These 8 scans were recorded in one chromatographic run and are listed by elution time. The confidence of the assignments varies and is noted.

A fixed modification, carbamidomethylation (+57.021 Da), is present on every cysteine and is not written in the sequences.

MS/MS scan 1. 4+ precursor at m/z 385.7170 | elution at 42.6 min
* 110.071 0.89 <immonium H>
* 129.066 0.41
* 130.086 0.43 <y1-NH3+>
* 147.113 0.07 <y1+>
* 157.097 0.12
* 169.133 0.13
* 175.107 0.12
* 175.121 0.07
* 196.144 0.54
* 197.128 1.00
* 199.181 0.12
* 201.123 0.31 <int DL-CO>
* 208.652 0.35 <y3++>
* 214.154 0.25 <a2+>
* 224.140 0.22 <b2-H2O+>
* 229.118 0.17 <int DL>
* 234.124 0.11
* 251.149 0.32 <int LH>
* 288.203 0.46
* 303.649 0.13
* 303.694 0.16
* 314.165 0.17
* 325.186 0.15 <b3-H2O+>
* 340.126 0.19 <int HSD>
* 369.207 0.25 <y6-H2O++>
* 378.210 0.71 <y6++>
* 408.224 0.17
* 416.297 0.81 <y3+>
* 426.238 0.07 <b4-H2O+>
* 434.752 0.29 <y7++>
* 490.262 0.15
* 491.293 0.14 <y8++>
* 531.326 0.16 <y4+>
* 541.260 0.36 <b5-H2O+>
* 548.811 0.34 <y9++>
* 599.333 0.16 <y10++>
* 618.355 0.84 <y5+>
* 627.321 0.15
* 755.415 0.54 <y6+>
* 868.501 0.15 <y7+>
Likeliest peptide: QITTDLLHSDLRK (0.99)
PTMs: none
Mass error: -1.8 ppm
Explained intensity: 67%
From protein: ATP synthase gamma chain (atpG, P95788)
Protein's organism: Streptococcus mutans
Order not fixed by the main ion series: Q1-T3, L11-R12

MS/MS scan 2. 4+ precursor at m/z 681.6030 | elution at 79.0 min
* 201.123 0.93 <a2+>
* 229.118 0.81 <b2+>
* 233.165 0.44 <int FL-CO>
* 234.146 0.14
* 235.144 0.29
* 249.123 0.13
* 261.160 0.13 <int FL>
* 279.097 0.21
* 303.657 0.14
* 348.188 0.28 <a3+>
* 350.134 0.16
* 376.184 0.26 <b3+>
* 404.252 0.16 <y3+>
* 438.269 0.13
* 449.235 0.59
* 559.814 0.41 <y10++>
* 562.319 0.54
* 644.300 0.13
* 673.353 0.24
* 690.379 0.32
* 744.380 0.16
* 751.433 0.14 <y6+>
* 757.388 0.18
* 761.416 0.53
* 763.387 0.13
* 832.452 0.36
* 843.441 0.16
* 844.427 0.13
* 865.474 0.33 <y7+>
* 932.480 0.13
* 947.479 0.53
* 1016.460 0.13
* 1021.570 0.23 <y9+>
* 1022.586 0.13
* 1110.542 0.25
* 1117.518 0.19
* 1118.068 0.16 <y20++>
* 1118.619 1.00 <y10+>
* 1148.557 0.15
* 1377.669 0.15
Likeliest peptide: VEFLDTTLRDGEQTPGVNFSIKEK (0.90)
PTMs: none
Mass error: +0.6 ppm
Explained intensity: 46%
From protein: 2-isopropylmalate synthase (leuA, A0AAX1K392)
Protein's organism: Streptococcus mutans
Order not fixed by the main ion series: V1-E2, D5-T14, G16-V17, F19-I21, K22-K24

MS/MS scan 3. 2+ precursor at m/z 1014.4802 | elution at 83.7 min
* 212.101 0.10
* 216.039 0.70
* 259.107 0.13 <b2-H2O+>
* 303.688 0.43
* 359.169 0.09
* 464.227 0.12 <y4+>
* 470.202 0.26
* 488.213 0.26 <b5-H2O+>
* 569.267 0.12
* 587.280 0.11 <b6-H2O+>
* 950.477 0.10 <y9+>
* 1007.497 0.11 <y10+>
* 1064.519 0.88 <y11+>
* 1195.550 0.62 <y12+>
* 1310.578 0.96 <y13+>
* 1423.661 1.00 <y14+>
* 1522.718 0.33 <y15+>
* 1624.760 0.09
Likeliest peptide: EFGATVIDMGGGQTTVASMR (0.90)
PTMs: none
Mass error: +0.3 ppm
Explained intensity: 72%
From protein: Cell division protein FtsA (ftsA, A0AAX1JZP4)
Protein's organism: Streptococcus mutans
Order not fixed by the main ion series: E1-T5, G12-V16, A17-R20

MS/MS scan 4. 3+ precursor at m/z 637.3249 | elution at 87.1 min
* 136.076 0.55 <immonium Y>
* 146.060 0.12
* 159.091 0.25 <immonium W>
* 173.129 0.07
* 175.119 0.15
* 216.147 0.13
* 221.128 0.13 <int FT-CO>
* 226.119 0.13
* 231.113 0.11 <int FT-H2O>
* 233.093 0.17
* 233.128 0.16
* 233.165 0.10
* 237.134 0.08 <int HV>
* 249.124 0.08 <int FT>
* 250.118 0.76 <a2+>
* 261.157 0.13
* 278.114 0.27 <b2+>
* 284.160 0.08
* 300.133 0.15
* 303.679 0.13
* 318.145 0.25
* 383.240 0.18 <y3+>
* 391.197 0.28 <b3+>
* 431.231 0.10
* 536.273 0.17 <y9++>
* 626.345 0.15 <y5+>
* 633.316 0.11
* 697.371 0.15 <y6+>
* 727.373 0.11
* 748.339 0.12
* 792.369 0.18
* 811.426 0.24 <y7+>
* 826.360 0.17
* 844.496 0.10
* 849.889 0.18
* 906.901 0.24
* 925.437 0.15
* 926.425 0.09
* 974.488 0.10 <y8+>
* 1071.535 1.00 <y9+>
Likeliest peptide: NYLFTSIPYNAGWHVK (0.99)
PTMs: none
Mass error: +0.3 ppm
Explained intensity: 57%
From protein: YfhO family protein (IGS65_007115, A0AAX1K1C3)
Protein's organism: Streptococcus mutans
Order not fixed by the main ion series: N1-Y2, F4-I7, G12-W13, H14-K16

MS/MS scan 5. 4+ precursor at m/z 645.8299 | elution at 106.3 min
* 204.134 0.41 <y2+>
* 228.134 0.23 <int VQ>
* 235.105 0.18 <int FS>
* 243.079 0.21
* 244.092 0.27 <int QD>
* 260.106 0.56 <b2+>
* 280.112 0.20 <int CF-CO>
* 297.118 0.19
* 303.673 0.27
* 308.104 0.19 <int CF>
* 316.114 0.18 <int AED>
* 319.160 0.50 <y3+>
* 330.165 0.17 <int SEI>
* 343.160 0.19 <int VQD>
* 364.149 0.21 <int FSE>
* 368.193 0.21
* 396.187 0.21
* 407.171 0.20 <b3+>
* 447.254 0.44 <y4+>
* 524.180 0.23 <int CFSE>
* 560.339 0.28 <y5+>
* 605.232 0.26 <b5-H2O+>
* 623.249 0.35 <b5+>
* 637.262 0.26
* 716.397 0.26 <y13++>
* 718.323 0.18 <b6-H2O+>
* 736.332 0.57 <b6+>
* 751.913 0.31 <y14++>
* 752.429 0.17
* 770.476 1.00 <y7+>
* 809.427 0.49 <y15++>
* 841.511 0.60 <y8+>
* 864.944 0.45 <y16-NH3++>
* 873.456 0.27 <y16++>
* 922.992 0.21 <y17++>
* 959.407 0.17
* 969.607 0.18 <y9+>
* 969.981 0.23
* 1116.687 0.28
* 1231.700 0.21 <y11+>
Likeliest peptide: VCFSEIVQDAAEDFKAPIIKDGK (0.99)
PTMs: only the fixed ones
Mass error: -1.4 ppm
Explained intensity: 82%
From protein: histidine kinase (IGS65_003555, A0AAX1K4I9)
Protein's organism: Streptococcus mutans
Order not fixed by the main ion series: V1-C2, S4-E5, A11-E12, D13-F14, P17-I18, G22-K23

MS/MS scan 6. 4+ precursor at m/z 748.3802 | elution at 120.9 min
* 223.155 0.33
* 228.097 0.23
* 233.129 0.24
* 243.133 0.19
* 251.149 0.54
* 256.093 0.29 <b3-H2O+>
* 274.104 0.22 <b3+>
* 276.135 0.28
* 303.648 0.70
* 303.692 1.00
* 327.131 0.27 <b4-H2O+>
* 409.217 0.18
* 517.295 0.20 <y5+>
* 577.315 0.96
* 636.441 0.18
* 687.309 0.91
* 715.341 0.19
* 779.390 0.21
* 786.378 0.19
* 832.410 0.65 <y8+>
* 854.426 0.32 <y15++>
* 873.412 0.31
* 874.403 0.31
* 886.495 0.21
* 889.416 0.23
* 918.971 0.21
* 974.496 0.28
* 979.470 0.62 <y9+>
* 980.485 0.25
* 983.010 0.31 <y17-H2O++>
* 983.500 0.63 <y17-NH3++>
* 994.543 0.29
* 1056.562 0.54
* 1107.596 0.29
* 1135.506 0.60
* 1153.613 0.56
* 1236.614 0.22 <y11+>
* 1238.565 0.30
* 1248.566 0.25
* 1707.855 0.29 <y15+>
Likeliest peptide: DGTAFFQAVAFKPNFIEKFGEEAGLEK (0.60)

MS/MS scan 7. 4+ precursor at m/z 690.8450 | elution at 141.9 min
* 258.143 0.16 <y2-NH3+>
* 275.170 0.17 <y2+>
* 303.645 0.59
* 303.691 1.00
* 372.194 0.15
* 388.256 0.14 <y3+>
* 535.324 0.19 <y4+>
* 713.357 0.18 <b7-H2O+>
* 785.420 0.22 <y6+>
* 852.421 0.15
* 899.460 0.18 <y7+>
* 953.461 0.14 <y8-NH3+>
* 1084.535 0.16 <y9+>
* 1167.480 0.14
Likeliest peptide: MNSLLATVITGMVTDENANSYFIQK (0.90)
PTMs: none
Mass error: -0.0 ppm
Explained intensity: 43%
From protein: S1 RNA-binding domain-containing protein (IGS65_000640, A0AAX1K3U7)
Protein's organism: Streptococcus mutans
Order not fixed by the main ion series: M1-E16, N17-A18, S20-Y21, Q24-K25

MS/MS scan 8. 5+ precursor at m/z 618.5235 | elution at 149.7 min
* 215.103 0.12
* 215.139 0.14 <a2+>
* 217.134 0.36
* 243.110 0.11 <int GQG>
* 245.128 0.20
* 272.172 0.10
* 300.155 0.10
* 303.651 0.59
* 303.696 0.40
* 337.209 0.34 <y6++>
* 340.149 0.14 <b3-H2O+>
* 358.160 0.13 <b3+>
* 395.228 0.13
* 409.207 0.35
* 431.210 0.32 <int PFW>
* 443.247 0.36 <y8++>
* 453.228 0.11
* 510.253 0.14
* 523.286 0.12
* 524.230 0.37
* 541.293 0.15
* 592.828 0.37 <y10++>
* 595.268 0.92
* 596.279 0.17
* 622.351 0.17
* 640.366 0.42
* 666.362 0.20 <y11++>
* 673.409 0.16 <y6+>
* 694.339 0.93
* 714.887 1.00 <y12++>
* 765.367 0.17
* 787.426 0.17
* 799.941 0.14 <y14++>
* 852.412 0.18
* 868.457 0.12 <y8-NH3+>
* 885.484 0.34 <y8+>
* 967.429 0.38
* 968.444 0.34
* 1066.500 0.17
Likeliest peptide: ELDLFMISQEVGQGLPFWLPDGATIRR (0.90)
PTMs: none
Mass error: -1.3 ppm
Explained intensity: 35%
From protein: Threonine--tRNA ligase (thrS, Q8DT12)
Protein's organism: Streptococcus mutans
Order not fixed by the main ion series: E1-D3, L4-Q13, G14-L15, W18-L19, P20-D21, G22-R27
Probable second peptide in the scan: EGLLQVFVDSAVADFDK, charge 3, m/z 618.32; its peaks: 300.155 (b3+) | 409.207 (y3+) | 524.230 (y4+) | 541.293 (b5+) | 595.268 (y5+) | 640.366 (b6+) | 694.339 (y6+) | 852.412 (y8+) | 967.429 (y9+) | 1066.500 (y10+)

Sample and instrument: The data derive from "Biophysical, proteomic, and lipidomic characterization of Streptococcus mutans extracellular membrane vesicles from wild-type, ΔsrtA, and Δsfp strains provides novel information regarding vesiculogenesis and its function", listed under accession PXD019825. Taxonomy: Streptococcus mutans serotype C. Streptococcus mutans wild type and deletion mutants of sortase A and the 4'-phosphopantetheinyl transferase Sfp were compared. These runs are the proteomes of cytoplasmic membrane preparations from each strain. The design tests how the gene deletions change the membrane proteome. Experimental condition: material: cytoplasmic membrane; medium: Terleckyj defined medium; genotype: wild type. Enzymatic digestion was performed using trypsin. What were the spectra measured on? Q Exactive HF.